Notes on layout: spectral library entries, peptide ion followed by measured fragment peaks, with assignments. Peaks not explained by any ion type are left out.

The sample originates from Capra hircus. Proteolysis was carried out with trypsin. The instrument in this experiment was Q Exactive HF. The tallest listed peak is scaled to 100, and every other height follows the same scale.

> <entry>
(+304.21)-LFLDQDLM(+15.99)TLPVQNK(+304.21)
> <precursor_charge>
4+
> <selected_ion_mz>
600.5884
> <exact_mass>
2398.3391
> 418.292 100 <b1>
> 565.362 90 <b2>
> 451.314 47 <y1>
> 305.209 34 <tag ion>
> 101.071 31 <imm Q>
> 793.472 22 <b4>
> 676.392 17 <y3-17>
> 678.445 15 <b3>
> 1149.638 15 <b7>
Confidence in the match: firm, 99%

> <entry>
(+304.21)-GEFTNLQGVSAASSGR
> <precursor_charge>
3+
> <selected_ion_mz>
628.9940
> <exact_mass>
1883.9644
> 853.432 100 <b5>
> 635.310 91 <y7>
> 791.401 86 <y9>
> 491.273 76 <b2>
> 175.119 54 <y1>
> 101.071 48 <imm Q>
> 638.340 47 <b3>
> 477.242 34 <y5>
> 362.232 30 <b1>
> 721.378 30 <b4-18>
> 548.274 27 <y6>
> 739.388 25 <b4>
> 919.462 23 <y10>
> 158.093 20 <y1-17>
> 406.202 19 <y4>
> 112.087 18 <imm R-17>
> 129.103 16 <internal-GV-28>
> 102.055 15 <imm E>
> 734.380 15 <y8>
> 902.439 15 <y10-17>
> 610.349 14 <a3>
> 157.097 13 <internal-GV>
> 463.277 12 <a2>
> 159.077 12 <internal-SA>
> 242.150 12 <internal-LQ>
> 966.521 12 <b6>
> 216.099 11 <internal-TN>
> 835.419 11 <b5-18>
> 302.146 11 <y3-17>
> 773.392 10 <y9-18>
Confidence in the match: firm, 99%

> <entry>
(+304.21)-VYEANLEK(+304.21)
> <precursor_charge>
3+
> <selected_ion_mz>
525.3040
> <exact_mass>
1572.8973
> 404.277 100 <b1>
> 136.076 60 <imm Y>
> 451.315 52 <y1>
> 696.381 44 <b3>
> 102.055 37 <imm E>
> 567.341 37 <b2>
> 580.357 28 <y2>
> 305.209 22 <tag ion>
> 562.347 17 <y2-18>
> 881.467 15 <b5>
> 767.419 15 <b4>
> 376.283 15 <a1>
> 539.344 9 <a2>
> 293.113 9 <internal-YE>
> 186.087 8 <internal-AN>
> 200.140 7 <internal-NL-28>
> 668.390 7 <a3>
> 265.119 6 <internal-YE-28>
> 693.443 5 <y3>
> 228.135 4 <internal-NL>
> 739.425 3 <a4>
> 478.190 2 <internal-YEAN>
> 864.443 2 <b5-17>
Confidence in the match: firm, 99%